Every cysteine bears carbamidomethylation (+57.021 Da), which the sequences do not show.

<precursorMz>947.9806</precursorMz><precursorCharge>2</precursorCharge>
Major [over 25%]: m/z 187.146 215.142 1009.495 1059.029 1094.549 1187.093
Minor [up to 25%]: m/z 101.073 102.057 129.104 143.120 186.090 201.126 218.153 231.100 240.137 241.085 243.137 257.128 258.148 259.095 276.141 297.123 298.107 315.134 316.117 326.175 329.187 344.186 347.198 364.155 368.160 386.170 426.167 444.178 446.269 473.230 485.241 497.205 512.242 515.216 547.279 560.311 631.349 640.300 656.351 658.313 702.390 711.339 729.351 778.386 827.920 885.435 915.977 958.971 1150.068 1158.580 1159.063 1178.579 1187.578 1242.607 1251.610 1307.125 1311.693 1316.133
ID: M[Oxidation]KANELNALSTAEMVEK
Estimated confidence: 0.60
Close rivals: none
Matched peaks: y1-18 (129.10), y2-18 (258.15), b2 (276.14), b12-18 (1242.61)

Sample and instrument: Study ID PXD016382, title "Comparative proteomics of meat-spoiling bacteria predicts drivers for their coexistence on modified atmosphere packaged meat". Sample conditions: material: bacterial cells; medium: meat simulation medium; time: exponential growth phase. Digested with trypsin. These are HCD spectra acquired on Q Exactive HF-X.